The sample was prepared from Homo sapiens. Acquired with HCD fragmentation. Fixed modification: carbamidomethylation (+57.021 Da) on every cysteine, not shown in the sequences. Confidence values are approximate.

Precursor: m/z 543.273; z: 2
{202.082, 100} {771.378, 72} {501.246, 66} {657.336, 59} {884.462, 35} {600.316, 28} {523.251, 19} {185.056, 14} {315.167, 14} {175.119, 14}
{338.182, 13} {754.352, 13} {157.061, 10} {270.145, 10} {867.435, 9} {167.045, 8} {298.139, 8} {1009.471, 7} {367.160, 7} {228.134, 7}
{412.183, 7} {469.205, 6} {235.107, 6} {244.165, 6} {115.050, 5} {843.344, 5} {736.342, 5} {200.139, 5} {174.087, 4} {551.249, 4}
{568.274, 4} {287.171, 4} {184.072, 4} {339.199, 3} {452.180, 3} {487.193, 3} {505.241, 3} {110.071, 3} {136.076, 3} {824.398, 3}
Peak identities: 175.119 = y1 | 338.182 = y2 | 501.246 = y3 | 600.316 = y4 | 657.336 = y5 | 771.378 = y6 | 884.462 = y7 | 202.082 = b2 | 315.167 = b3 | 754.352 = y6-NH3 | 867.435 = y7-NH3 | 184.072 = b2-H2O | 185.056 = b2-NH3 | 298.139 = b3-NH3 | 412.183 = b4-NH3 | 469.205 = b5-NH3 | 568.274 = b6-NH3 | 174.087 = a2 | 287.171 = a3 | 200.139 = int(NL-CO) | 228.134 = int(NL) | 136.076 = imm. Y
Suggested sequence: SNLNGVYYR [0.99]
Calculated mass: 1084.5302 Da; Explained intensity: 81%; Bond coverage: 7 of 8; Protein's organism: Homo sapiens; Observed mass: 1084.531 Da; Order not fixed by the main ion series: S1-N2